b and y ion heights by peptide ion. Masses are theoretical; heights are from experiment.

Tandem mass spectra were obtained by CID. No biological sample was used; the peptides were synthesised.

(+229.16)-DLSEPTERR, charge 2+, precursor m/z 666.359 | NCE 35
329.685 8 = y5++
331.220 14 = y2
345.197 49 = b1
394.206 3 = y6++
437.723 3 = y7++
458.281 9 = b2
460.263 4 = y3
494.265 100 = y8++
545.313 16 = b3
561.310 3 = y4
579.304 34 = b8++
674.356 35 = b4
771.409 2 = b5
787.406 7 = y6
872.456 4 = b6
874.438 6 = y7
987.522 41 = y8
1001.499 33 = b7
1157.600 74 = b8

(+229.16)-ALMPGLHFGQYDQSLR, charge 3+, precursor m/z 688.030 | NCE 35
301.207 4 = b1
375.235 4 = y3
414.291 8 = b2
455.225 1 = y7++
475.278 60 = b7++
503.294 36 = y4
545.332 31 = b3
548.812 31 = b8++
557.270 3 = y9++
577.323 13 = b9++
618.321 12 = y5
625.799 47 = y10++
641.352 25 = b10++
642.385 8 = b4
682.341 1 = y11++
699.406 24 = b5
722.884 9 = b11++
759.378 12 = y13++
780.398 55 = b12++
781.384 25 = y6
812.490 100 = b6
844.427 7 = b13++
881.441 2 = y15++
887.943 9 = b14++
909.442 13 = y7
944.485 4 = b15++
949.549 11 = b7
966.464 78 = y8
1096.617 3 = b8
1113.532 60 = y9
1250.591 4 = y10

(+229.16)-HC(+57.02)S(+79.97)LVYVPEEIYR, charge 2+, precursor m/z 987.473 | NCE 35
338.182 1 = y2
367.229 8 = b1
451.266 5 = y3
527.260 5 = b2
580.309 13 = y4
709.352 15 = y5
762.344 2 = b10++
806.404 100 = y6
807.342 32 = b4
818.886 2 = b11++
900.417 4 = b12++
905.473 37 = y7
906.411 39 = b5
1068.536 41 = y8
1069.474 40 = b6
1167.604 15 = y9
1168.542 61 = b7
1280.688 18 = y10
1394.638 4 = b9
1447.687 3 = y11
1523.680 2 = b10
1607.718 2 = y12
1799.828 2 = b12

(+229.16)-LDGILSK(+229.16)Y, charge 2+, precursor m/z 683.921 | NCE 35
343.254 19 = b1
426.773 1 = y5++
455.284 3 = y6++
458.281 94 = b2
512.797 4 = y7++
515.303 19 = b3
539.339 13 = y2
593.384 75 = b7++
626.371 33 = y3
628.387 31 = b4
739.455 40 = y4
741.471 23 = b5
828.503 7 = b6
852.539 8 = y5
909.561 100 = y6
1024.588 37 = y7

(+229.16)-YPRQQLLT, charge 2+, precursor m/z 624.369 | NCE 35
233.150 1 = y2
379.730 10 = y6++
387.727 6 = b4++
393.234 17 = b1
451.756 12 = b5++
508.298 33 = b6++
564.840 100 = b7++
602.351 20 = y5
646.387 3 = b3
758.452 1 = y6
855.505 34 = y7
902.505 2 = b5
1015.589 5 = b6
1128.673 1 = b7

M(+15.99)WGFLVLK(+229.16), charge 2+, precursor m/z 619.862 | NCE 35
334.122 16 = b2
376.276 93 = y1
391.143 12 = b3
424.794 1 = y5++
453.305 12 = y6++
489.360 86 = y2
538.212 17 = b4
546.344 7 = y7++
588.428 100 = y3
651.296 21 = b5
701.512 34 = y4
750.364 42 = b6
848.581 11 = y5
863.448 33 = b7
905.602 21 = y6

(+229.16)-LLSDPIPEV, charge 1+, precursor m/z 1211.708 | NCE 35
343.254 1 = b1
456.338 7 = b2
543.370 6 = b3
658.397 100 = b4
755.450 10 = b5
868.534 75 = b6
869.461 3 = y8
1094.630 19 = b8

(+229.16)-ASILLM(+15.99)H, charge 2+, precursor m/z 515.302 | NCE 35
156.077 48 = y1
303.112 24 = y2
416.196 14 = y3
614.407 62 = b4
727.492 86 = b5
874.527 100 = b6

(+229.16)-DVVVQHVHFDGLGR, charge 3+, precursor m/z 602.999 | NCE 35
175.119 2 = y1
232.140 1 = y2
259.140 1 = y5++
345.197 6 = b1
401.204 24 = y7++
402.246 43 = y4
444.266 9 = b2
450.738 12 = y8++
454.264 74 = b6++
503.798 55 = b7++
517.273 15 = y5
519.267 20 = y9++
543.334 19 = b3
572.327 31 = b8++
583.297 2 = y10++
632.831 4 = y11++
642.402 16 = b4
645.861 7 = b9++
664.341 35 = y6
682.365 3 = y12++
703.375 41 = b10++
731.886 11 = b11++
770.461 61 = b5
788.428 7 = b12++
801.400 100 = y7
816.938 10 = b13++
900.469 22 = y8
907.520 12 = b6
1006.588 13 = b7
1037.528 6 = y9

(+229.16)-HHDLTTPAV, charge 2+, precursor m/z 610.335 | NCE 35
189.123 2 = y2
286.176 73 = y3
367.229 9 = b1
387.224 14 = y4
417.227 3 = b5++
467.751 18 = b6++
488.271 3 = y5
504.288 5 = b2
516.277 5 = b7++
551.796 100 = b8++
619.315 15 = b3
732.399 15 = b4
833.447 20 = b5
853.441 3 = y8
934.494 87 = b6

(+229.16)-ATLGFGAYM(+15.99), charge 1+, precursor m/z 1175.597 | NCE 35
402.255 7 = b2
515.339 17 = b3
572.361 18 = b4
604.244 1 = y5
661.265 3 = y6
719.429 31 = b5
774.349 3 = y7
776.450 28 = b6
847.488 69 = b7
875.397 6 = y8
1010.551 100 = b8

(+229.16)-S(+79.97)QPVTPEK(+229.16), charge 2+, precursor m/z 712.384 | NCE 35
376.276 20 = y1
397.169 20 = b1
450.274 1 = y6++
505.318 4 = y2
525.227 10 = b2
602.371 74 = y3
622.280 5 = b3
703.419 61 = y4
721.348 7 = b4
802.487 5 = y5
822.396 9 = b5
899.540 100 = y6
1027.599 21 = y7
1048.491 10 = b7

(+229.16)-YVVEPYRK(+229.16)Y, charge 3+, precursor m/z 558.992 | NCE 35
393.234 3 = b1
478.282 100 = y5++
492.302 6 = b2
539.339 6 = y2
591.370 7 = b3
592.337 3 = y7++
641.871 3 = y8++
720.413 35 = b4